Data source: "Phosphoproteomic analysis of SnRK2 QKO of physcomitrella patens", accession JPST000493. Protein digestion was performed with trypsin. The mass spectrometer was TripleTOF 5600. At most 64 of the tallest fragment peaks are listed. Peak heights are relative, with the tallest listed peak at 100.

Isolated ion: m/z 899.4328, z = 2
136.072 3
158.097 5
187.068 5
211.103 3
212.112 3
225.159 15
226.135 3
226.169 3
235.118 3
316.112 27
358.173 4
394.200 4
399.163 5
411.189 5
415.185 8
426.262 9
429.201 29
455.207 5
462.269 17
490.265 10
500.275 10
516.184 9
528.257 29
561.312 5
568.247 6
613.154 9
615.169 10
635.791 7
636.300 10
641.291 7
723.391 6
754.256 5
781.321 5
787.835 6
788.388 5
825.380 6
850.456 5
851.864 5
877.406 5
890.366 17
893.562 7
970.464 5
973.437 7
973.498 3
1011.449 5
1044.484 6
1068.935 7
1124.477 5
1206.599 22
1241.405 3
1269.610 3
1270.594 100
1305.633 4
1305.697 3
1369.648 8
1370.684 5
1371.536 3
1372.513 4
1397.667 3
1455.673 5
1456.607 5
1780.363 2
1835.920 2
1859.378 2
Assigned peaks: y4 = 490.265; y5 = 561.312; y9 = 973.437; y10 = 1044.484; y12 = 1270.594; y12²⁺ = 635.791; y13 = 1369.648; b2 = 187.068; b3 = 316.112; b4 = 429.201; b5 = 528.257; b8 = 825.380; b10 = 1011.449; y4-CH4SO = 426.262; y7-CH4SO = 723.391; b4-H2O = 411.189; PEAPM[Oxidation]V internal = 641.291
Candidates, best first:
1. DAEIVPEAGEPEAPM[Oxidation]VK 99%
Monoisotopic mass: 1796.8502 Da
Explained intensity: 49%
Residues the ladder does not order: D1-A2, P6-E7, G9-E10, P11-E12, P14-K17